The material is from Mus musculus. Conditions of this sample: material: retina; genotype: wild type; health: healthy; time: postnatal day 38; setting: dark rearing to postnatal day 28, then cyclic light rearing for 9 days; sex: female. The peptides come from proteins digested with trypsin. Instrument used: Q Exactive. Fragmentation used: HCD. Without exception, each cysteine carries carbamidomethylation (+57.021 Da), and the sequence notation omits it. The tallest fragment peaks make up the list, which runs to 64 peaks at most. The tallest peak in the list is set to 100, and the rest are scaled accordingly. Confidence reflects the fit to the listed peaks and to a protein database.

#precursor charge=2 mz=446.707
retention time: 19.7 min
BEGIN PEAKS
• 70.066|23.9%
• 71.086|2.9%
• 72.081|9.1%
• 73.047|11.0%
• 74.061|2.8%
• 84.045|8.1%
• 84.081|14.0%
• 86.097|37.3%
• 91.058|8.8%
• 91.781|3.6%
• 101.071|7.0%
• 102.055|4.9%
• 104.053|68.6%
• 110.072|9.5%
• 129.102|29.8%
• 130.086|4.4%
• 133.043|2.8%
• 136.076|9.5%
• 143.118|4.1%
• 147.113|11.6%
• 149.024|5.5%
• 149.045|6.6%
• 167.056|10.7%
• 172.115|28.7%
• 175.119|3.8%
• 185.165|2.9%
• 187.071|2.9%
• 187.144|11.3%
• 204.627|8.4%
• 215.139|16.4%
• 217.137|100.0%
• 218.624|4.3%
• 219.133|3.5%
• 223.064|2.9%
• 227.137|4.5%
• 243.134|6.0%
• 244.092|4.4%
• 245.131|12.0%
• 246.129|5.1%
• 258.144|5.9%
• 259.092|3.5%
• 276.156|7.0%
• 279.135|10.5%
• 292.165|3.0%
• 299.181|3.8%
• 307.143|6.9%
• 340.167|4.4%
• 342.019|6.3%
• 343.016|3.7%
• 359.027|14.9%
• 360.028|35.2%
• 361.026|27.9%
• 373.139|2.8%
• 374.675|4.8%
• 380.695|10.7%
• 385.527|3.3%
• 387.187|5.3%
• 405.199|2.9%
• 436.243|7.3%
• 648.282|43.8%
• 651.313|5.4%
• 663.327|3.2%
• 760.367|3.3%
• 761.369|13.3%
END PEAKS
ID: MLGGEEEK (99%)
Modified residues: none; Molecular formula: C36H61N9O15S; Theoretical neutral mass: 891.4008 Da; Intensity explained: 50%; Bond coverage: 5 of 7; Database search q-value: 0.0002; From protein: Complexin-2 (Cplx2, P84086); Protein positions: 19-26; Observed mass: 891.399 Da; Residues the ladder does not order: G3-E5
What each peak is: 217.137 -> a2, 104.053 -> imm(M), 648.282 -> y6, 86.097 -> imm(L/I), 129.102 -> y1-H2O, 84.081 -> imm(K-NH3), 761.369 -> y7, 245.131 -> b2, 147.113 -> y1, 84.045 -> imm(E-H2O), 276.156 -> y2, 258.144 -> y2-H2O, 387.187 -> y3-H2O, 102.055 -> imm(E), 244.092 -> GGE internal, 130.086 -> y1-NH3, 259.092 -> EE internal, 187.071 -> GE internal, 405.199 -> y3